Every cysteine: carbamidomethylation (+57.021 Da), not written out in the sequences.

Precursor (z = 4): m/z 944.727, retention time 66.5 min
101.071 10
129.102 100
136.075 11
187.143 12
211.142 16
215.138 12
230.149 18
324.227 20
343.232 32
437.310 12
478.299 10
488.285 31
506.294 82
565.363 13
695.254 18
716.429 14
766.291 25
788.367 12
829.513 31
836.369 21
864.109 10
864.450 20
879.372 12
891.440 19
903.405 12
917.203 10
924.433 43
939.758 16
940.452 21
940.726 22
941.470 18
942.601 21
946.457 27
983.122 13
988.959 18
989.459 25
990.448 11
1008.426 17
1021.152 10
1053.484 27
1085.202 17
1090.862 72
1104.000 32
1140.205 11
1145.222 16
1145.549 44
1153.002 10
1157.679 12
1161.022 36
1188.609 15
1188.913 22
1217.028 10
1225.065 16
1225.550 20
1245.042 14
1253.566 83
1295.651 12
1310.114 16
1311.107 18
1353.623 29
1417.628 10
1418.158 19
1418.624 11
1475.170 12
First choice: LTKYPLLLQSIGQNTEEPTEREKVELAAECCR (0.99)
Theoretical neutral mass: 3774.8921 Da
Share of listed intensity explained: 66%
Precursor neutral mass: 3774.879 Da
Marked peaks:
- 1253.566: y21^2
- 506.294: b4
- 1090.862: y28^3
- 1145.549: y29^3 M+1
- 924.433: y15^2
- 1161.022: y19^2
- 1104.000: y18^2
- 343.232: b3
- 488.285: b4-18
- 829.513: b7
- 1353.623: y23^2
- 1053.484: y17^2
- 989.459: y16^2 M+1
- 766.291: y6
- 940.452: precursor-17^4
- 942.601: b8
- 324.227: internal-PLL
- 695.254: y5
- 988.959: y16^2
- 230.149: internal-TK
- 1008.426: y8
- 1145.222: y29^3
- 211.142: internal-PL
- 1310.114: y22^2
- 1225.065: y20^2
- 1245.042: y21-17^2
- 716.429: b6
- 983.122: y25^3
- 565.363: internal-PLLLQ
- 215.138: b2
- 187.143: a2
- 879.372: y7
- 437.310: internal-PLLL
- 1157.679: b10
- 136.075: imm Y
- 101.071: imm Q
- 478.299: a4
- 1417.628: y24^2

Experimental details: Sample source (organism): Homo sapiens. Sample details: extract: whole proteome; method: triplex SILAC (light/medium/heavy), basic reversed-phase fractionation, Q Exactive; silac mix: light lenalidomide 1 uM, medium lenalidomide 10 uM, heavy DMSO; fraction: 18. For digestion, trypsin was used. Dissociation method: HCD.